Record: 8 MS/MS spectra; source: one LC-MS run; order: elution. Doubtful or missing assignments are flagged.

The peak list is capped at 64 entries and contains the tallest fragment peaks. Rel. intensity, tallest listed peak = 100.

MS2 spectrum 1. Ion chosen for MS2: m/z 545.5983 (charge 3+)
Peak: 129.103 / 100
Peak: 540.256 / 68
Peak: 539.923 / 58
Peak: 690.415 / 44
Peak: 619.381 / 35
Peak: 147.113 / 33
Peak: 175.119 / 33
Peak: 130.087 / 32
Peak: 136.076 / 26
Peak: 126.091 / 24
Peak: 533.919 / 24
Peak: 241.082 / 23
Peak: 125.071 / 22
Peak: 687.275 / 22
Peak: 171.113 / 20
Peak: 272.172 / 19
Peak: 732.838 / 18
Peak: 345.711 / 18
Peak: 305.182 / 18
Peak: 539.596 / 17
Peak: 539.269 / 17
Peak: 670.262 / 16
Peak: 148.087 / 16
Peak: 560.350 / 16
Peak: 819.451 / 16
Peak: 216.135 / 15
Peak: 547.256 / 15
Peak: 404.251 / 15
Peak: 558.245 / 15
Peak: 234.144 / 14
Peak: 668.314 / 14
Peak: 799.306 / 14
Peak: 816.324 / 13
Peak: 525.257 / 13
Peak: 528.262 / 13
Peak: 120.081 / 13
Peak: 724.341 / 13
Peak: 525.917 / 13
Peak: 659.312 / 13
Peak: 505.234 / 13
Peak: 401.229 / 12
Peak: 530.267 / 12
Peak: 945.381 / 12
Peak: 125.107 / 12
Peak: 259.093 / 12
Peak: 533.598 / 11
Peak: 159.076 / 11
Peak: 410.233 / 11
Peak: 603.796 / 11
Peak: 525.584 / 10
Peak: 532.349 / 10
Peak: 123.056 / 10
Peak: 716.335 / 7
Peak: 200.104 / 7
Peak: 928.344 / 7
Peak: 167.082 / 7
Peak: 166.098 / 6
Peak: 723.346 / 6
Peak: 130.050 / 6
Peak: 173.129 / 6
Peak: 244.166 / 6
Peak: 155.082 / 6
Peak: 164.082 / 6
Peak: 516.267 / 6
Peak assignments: 147.113 [y1], 234.144 [y2], 305.182 [y3], 404.251 [y4], 532.349 [y5], 619.381 [y6], 690.415 [y7], 345.711 [y7²⁺], 819.451 [y8], 410.233 [y8²⁺], 539.269 [y10²⁺], 603.796 [y11²⁺], 668.314 [y12²⁺], 732.838 [y13²⁺], 171.113 [b1], 558.245 [b4], 687.275 [b5], 816.324 [b6], 945.381 [b7], 129.103 [y1-H2O], 130.087 [y1-NH3], 216.135 [y2-H2O], 401.229 [y8-H2O²⁺], 530.267 [y10-H2O²⁺], 659.312 [y12-H2O²⁺], 670.262 [b5-NH3], 799.306 [b6-NH3], 928.344 [b7-NH3], 539.596 [p-H2O³⁺], 539.923 [p-NH3³⁺], 159.076 [int(AS)], 241.082 [int(EE-H2O)], 259.093 [int(EE)], 540.256 [p-NH3³⁺ 13C]
ID: (+42.01)-KEEEEEEASKVASK
Posterior probability: 0.90
Also possible: none

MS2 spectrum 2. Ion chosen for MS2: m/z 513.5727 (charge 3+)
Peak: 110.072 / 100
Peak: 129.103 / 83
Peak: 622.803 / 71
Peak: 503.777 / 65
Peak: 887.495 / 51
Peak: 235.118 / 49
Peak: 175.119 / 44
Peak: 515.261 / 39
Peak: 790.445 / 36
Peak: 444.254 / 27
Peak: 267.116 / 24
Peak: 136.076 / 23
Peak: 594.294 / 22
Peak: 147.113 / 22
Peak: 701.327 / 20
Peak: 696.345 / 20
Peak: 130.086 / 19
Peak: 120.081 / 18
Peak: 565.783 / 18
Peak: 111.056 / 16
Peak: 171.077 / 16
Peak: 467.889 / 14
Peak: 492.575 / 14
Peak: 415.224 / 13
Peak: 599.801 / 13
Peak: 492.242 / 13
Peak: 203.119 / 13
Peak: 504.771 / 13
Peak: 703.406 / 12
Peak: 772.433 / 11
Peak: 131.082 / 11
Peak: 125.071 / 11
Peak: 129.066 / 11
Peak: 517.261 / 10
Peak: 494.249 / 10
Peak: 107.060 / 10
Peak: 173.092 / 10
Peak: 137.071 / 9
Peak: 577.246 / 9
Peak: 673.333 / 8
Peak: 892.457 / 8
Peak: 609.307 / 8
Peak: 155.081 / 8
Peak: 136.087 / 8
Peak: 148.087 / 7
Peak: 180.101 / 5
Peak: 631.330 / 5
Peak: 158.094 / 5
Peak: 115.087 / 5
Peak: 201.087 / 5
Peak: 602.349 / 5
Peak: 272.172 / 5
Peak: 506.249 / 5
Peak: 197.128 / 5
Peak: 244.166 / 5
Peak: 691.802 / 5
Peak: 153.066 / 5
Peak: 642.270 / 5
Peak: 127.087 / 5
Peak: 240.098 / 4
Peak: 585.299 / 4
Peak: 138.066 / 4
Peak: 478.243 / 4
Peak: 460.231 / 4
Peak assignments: 175.119 [y1], 517.261 [y10²⁺], 565.783 [y11²⁺], 594.294 [y12²⁺], 622.803 [y13²⁺], 696.345 [y14²⁺], 158.094 [y1-NH3], 515.261 [y5-H2O], 267.116 [a2], 492.242 [p-CH4SO³⁺], 120.081 [Imm-F], 492.575 [p-CH4SO³⁺ 13C]
ID: M(+15.99)FGGPGTAS(+27.99)RPSSSR
Posterior probability: 0.10
Also possible: M(+15.99)FGGPGTASRPS(+27.99)SSR (confidence 0.10); M(+15.99)FGGPGTASRPSS(+27.99)SR (confidence 0.10); M(+15.99)FGGPGTASRPSSS(+27.99)R (confidence 0.10); none of these (confidence 0.60)
Same sequence; the site is what is uncertain.

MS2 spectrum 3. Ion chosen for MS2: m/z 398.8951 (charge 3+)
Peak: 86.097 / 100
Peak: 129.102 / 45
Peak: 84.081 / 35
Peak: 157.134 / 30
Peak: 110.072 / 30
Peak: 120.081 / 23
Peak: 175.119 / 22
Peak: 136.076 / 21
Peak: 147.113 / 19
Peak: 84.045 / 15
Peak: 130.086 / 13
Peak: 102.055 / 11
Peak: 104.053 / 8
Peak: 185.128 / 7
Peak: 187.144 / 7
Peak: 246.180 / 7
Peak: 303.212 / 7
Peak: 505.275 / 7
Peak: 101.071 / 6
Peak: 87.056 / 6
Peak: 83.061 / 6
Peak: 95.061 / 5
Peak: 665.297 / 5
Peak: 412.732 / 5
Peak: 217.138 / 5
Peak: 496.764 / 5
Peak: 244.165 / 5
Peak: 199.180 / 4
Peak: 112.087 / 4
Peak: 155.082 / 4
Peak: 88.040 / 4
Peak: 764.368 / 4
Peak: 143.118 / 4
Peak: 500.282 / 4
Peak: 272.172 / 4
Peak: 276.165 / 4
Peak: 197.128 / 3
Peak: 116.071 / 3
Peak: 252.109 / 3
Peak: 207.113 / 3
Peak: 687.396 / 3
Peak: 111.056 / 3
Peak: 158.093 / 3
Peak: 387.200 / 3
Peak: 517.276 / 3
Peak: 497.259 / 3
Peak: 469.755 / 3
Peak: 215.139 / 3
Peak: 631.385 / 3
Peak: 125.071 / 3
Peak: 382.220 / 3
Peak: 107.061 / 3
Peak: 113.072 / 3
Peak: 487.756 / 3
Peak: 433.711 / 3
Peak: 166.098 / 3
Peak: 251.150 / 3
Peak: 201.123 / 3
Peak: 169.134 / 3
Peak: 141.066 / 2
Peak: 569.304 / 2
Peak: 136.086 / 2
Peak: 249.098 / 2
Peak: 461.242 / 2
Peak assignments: 147.113 [y1], 246.180 [y2], 687.396 [y6], 412.732 [y7²⁺], 469.755 [y8²⁺], 505.275 [y9²⁺], 185.128 [b2], 129.102 [y1-H2O], 130.086 [y1-NH3], 461.242 [y8-NH3²⁺], 496.764 [y9-NH3²⁺], 157.134 [a2], 252.109 [int(NH)], 84.081 [Imm-K-NH3], 86.097 [Imm-L/I], 87.056 [Imm-N], 88.040 [Imm-D], 110.072 [Imm-H]
ID: ALANHNDLVVK with an M+1 precursor
Posterior probability: 0.99
Also possible: none

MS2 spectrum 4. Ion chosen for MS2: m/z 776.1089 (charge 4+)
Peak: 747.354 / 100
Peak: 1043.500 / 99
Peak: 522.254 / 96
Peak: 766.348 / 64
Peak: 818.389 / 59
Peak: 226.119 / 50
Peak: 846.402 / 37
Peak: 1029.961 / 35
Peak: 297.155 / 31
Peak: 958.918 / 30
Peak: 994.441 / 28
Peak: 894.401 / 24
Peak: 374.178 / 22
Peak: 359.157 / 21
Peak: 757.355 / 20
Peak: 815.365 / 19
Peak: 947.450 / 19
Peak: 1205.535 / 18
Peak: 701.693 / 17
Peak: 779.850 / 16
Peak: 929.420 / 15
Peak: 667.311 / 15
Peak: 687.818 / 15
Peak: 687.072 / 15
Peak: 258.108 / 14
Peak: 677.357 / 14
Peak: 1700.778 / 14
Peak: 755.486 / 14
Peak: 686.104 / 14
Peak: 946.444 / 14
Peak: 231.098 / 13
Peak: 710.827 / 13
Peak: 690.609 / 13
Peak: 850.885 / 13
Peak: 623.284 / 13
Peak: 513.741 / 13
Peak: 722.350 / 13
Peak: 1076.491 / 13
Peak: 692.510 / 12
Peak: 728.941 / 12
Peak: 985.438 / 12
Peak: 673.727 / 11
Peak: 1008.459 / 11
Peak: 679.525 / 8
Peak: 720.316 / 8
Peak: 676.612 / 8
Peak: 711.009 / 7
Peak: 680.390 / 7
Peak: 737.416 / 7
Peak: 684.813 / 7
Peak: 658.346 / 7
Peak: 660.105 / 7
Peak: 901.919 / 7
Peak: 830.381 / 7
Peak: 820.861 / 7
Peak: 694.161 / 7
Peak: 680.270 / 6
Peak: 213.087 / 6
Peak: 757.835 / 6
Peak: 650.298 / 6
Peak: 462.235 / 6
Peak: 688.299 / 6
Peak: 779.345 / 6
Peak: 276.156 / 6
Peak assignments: 276.156 [y2], 650.298 [y6], 747.354 [y7], 374.178 [y7²⁺], 818.389 [y8], 946.444 [y9], 1043.500 [y10], 522.254 [y10²⁺], 258.108 [b3], 359.157 [b4], 929.420 [b9], 779.345 [b16²⁺], 894.401 [b18²⁺], 958.918 [b19²⁺], 994.441 [b20²⁺], 1029.961 [b21²⁺], 513.741 [y10-NH3²⁺], 985.438 [b20-H2O²⁺], 213.087 [int(ET-H2O)], 226.119 [int(PQ)], 231.098 [int(ET)], 297.155 [int(APQ)]
ID: AGETPSEEKKGEGDAATEQ(+0.98)AAPQAPASSEEK
Posterior probability: 0.60
Also possible: none of these (confidence 0.40)

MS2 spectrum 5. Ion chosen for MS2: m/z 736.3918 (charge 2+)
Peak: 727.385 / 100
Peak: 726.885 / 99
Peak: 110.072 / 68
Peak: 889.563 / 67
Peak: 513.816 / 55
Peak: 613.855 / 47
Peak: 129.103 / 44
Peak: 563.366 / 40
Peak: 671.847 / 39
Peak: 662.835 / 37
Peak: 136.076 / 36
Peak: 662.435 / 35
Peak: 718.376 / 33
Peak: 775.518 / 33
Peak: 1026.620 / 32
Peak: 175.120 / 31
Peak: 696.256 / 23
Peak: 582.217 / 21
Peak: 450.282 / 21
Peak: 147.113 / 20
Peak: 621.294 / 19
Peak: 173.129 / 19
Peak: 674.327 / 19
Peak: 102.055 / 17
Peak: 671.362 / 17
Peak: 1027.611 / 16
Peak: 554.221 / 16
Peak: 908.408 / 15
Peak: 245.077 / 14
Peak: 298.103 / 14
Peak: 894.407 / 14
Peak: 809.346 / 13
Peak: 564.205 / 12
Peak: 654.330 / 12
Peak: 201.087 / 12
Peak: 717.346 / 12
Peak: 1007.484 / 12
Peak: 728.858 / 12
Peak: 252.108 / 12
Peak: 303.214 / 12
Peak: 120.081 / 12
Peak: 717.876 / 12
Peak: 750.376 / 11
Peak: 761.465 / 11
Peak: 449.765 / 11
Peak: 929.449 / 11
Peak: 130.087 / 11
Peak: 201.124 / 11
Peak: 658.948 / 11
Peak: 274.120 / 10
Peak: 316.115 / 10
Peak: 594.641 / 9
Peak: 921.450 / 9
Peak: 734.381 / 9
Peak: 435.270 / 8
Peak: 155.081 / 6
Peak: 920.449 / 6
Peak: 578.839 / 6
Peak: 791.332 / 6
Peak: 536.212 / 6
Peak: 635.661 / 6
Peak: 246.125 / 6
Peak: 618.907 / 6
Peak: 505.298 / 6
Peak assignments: 147.113 [y1], 303.214 [y2], 450.282 [y3], 563.366 [y4], 662.435 [y5], 775.518 [y6], 889.563 [y7], 1026.620 [y8], 513.816 [y8²⁺], 613.855 [y10²⁺], 671.362 [y11²⁺], 245.077 [b2], 316.115 [b3], 582.217 [b5], 696.256 [b6], 809.346 [b7], 908.408 [b8], 662.835 [b11²⁺], 129.103 [y1-H2O], 130.087 [y1-NH3], 505.298 [y8-NH3²⁺], 298.103 [b3-H2O], 564.205 [b5-H2O], 791.332 [b7-H2O], 654.330 [b11-NH3²⁺], 102.055 [a1], 554.221 [a5], 726.885 [p-H2O²⁺], 201.087 [int(AE)], 252.108 [int(HN)], 110.072 [Imm-H], 120.081 [Imm-F], 727.385 [p-H2O²⁺ 13C]
ID: EDAEHNLVLFRK with an M+1 precursor
Posterior probability: 0.99
Also possible: none

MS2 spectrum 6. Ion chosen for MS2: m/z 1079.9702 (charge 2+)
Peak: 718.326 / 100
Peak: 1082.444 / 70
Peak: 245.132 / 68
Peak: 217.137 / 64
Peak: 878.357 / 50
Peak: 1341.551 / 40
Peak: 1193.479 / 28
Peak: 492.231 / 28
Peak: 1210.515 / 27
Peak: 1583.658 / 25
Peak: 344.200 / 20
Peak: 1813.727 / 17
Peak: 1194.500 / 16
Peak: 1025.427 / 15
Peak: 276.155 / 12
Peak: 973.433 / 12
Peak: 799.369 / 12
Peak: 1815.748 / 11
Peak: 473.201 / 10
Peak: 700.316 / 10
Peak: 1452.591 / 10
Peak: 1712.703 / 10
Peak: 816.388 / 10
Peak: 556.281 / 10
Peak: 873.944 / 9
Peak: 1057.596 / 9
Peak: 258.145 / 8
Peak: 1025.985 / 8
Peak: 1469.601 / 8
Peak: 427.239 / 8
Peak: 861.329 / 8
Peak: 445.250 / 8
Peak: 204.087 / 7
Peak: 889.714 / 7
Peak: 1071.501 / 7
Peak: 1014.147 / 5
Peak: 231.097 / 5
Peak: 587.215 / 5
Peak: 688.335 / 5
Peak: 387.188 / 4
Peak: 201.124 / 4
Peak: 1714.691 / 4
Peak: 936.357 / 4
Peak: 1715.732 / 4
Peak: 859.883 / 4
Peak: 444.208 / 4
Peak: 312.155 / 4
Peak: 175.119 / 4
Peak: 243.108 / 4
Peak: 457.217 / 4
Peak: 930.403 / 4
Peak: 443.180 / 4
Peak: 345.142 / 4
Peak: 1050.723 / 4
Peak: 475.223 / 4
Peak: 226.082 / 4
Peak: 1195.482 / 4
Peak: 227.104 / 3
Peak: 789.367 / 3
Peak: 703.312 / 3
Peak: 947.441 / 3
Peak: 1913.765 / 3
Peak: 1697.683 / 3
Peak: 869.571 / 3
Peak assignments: 276.155 [y2], 492.231 [y4], 718.326 [y6], 878.357 [y7], 1025.427 [y8], 1082.444 [y9], 1210.515 [y10], 1341.551 [y11], 1469.601 [y12], 1583.658 [y13], 1712.703 [y14], 1813.727 [y15], 245.132 [b2], 344.200 [b3], 445.250 [b4], 688.335 [b6], 816.388 [b7], 947.441 [b8], 258.145 [y2-H2O], 387.188 [y3-H2O], 700.316 [y6-H2O], 861.329 [y7-NH3], 1193.479 [y10-NH3], 1452.591 [y12-NH3], 427.239 [b4-H2O], 556.281 [b5-H2O], 799.369 [b7-NH3], 930.403 [b8-NH3], 217.137 [a2], 201.124 [int(VT)], 227.104 [int(PE)], 231.097 [int(TE)], 243.108 [int(NQ)], 345.142 [int(TEN)], 443.180 [int(PESE)], 444.208 [int(VTEN)], 473.201 [int(TENQ)]
ID: MIVTENQMQGFC(+57.02)PESEEK with an M+2 precursor
Posterior probability: 0.99
Also possible: none

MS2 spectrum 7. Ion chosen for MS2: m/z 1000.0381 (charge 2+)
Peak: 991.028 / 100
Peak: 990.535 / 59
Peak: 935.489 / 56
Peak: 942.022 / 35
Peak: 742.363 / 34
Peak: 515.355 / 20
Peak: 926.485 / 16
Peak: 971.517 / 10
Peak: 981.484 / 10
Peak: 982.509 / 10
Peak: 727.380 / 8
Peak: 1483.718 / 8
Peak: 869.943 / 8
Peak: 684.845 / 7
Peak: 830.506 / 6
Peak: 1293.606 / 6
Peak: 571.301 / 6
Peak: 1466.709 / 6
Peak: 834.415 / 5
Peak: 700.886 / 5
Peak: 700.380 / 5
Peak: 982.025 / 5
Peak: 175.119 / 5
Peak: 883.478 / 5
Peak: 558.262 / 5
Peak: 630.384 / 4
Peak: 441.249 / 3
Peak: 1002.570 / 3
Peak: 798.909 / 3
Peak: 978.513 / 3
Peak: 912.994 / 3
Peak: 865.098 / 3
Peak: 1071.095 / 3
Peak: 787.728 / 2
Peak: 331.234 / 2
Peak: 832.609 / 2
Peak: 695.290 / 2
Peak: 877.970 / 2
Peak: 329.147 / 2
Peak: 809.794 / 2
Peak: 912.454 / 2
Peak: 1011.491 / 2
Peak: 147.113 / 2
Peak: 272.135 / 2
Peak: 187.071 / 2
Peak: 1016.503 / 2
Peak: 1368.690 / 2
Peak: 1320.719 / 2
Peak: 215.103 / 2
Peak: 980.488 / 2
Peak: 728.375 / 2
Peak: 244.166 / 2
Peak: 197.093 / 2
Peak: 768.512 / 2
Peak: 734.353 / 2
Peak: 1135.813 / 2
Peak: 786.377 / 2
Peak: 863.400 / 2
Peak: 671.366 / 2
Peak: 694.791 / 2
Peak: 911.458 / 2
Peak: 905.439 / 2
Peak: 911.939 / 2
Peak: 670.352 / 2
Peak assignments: 147.113 [y1], 331.234 [y3], 515.355 [y5], 630.384 [y6], 942.022 [y17²⁺], 272.135 [b2], 727.380 [b6], 883.478 [b7], 1368.690 [b12], 684.845 [b12²⁺], 1483.718 [b13], 742.363 [b13²⁺], 798.909 [b14²⁺], 834.415 [b15²⁺], 869.943 [b16²⁺], 926.485 [b17²⁺], 980.488 [b8-H2O], 981.484 [b8-NH3], 1466.709 [b13-NH3], 990.535 [p-H2O²⁺], 991.028 [p-NH3²⁺]
ID: DRVQVERDGLAEDLAALK with an M+1 precursor
Posterior probability: 0.99
Also possible: none

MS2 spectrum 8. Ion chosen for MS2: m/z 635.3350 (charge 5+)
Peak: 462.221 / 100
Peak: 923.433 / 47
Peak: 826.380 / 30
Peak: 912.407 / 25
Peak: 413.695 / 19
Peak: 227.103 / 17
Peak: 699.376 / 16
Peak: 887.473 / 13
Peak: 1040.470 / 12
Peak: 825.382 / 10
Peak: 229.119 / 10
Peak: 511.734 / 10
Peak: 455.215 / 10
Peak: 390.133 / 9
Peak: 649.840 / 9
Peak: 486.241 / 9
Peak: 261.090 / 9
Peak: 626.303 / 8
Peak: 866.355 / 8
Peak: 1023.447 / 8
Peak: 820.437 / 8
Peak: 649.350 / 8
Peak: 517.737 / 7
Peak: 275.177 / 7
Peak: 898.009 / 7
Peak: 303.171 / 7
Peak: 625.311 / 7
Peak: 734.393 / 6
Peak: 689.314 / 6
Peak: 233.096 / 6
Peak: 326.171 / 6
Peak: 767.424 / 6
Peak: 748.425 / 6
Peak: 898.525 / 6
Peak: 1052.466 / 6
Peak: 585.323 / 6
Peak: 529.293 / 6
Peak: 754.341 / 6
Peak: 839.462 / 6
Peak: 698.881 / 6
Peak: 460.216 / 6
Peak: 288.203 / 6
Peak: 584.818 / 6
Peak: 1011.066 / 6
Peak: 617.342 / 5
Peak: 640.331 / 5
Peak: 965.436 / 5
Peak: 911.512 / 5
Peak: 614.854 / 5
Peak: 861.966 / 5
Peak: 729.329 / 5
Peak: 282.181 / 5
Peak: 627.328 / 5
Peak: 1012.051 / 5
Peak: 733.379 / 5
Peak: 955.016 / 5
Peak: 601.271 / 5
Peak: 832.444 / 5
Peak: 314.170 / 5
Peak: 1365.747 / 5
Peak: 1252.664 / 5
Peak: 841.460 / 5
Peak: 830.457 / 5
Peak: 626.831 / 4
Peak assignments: 486.241 [y4], 601.271 [y5], 729.329 [y6], 826.380 [y7], 413.695 [y7²⁺], 923.433 [y8], 462.221 [y8²⁺], 1052.466 [y9], 689.314 [y12²⁺], 1252.664 [b12], 626.831 [b12²⁺], 1365.747 [b13], 898.009 [b17²⁺], 1011.066 [b19²⁺], 517.737 [y9-H2O²⁺], 282.181 [b3-H2O], 839.462 [b16-H2O²⁺], 227.103 [int(PE)], 229.119 [int(EV)], 326.171 [int(VPE)], 455.215 [int(PEVE)], 627.328 [b12²⁺ 13C]
ID: ISVPVHSFASLNIKTTVPEVEPPQDSHSR with an M+1 precursor
Posterior probability: 0.90
Also possible: none

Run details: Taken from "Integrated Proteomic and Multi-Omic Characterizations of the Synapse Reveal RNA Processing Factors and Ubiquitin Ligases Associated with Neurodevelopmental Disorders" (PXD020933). Species in the dataset: Homo sapiens and Mus musculus. The study maps the composition of the excitatory synapse by proteomics of postsynaptic density (PSD) preparations from human iPSC-derived induced neurons and third-trimester fetal human cortex. It also maps the interactors of the neurodevelopmental disorder proteins CUL3 and DDX3X by immunoprecipitation from adult mouse cortex, with IgG as control. Recorded for this sample: strain: hiPSC-derived induced neurons; material: induced neurons; time: 3 weeks; extract: postsynaptic density fraction. Proteins were subjected to digestion with trypsin. Instrument: Q Exactive, HCD.